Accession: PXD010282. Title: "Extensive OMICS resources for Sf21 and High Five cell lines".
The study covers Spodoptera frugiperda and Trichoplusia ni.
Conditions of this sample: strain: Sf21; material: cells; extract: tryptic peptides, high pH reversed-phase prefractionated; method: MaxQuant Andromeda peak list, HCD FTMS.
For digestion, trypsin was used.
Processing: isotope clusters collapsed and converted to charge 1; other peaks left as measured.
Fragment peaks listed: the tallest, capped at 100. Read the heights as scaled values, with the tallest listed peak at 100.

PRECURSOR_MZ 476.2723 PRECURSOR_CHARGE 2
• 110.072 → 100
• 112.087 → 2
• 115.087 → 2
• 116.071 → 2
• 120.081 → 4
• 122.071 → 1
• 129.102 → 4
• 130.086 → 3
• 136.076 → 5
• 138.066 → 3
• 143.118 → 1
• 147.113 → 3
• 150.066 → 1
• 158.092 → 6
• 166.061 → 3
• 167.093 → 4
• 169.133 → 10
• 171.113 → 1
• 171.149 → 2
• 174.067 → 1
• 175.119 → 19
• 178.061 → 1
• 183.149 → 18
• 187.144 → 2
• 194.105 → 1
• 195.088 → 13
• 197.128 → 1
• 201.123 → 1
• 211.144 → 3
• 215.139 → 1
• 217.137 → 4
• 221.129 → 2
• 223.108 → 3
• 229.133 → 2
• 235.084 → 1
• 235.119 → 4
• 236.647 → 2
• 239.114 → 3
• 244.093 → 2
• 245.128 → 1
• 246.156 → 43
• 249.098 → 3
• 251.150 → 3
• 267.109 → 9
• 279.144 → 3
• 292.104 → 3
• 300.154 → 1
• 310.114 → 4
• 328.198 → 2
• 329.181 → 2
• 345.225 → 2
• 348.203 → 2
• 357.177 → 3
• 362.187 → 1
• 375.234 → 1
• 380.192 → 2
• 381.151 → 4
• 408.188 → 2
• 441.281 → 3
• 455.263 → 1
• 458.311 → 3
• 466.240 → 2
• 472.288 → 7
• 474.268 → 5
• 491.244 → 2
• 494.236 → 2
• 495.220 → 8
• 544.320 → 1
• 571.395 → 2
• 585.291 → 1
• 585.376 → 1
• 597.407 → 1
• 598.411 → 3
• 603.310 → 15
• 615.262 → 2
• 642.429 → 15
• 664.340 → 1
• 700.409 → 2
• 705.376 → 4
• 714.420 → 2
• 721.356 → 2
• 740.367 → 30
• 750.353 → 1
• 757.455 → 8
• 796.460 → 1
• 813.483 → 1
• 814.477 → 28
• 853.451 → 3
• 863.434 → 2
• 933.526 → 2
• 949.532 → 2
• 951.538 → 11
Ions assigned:
  110.072 imm H
  112.087 imm R-17
  143.118 internal IG-28
  158.092 y(1)-17
  167.093 a(2)
  171.113 internal IG
  175.119 y(1)
  195.088 b(2)
  244.093 internal GDA
  292.104 b(3)-18
  300.154 internal DAI
  310.114 b(3)
  328.198 y(3)-17
  345.225 y(3)
  357.177 internal GDAI
  381.151 b(4)
  441.281 y(4)-17
  458.311 y(4)
  466.240 a(5)
  494.236 b(5)
  571.395 y(5)
  642.429 y(6)
  664.340 b(7)
  757.455 y(7)
  796.460 y(8)-18
  814.477 y(8)
  951.538 precursor
Peptide candidates:
#1 HGDAIIGLR, secure
Elemental formula: C41H70N14O12
Calculated monoisotopic mass: 950.5298 Da
Error: +0.3 ppm
Share of listed intensity explained: 48%
Cleavages seen: 8 of 8
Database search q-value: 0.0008
Source protein: Dihydroorotate dehydrogenase (quinone), mitochondrial (LOC118276345, A0A9R0DEZ3)
Protein positions: 100-108
Observed mass: 950.530 Da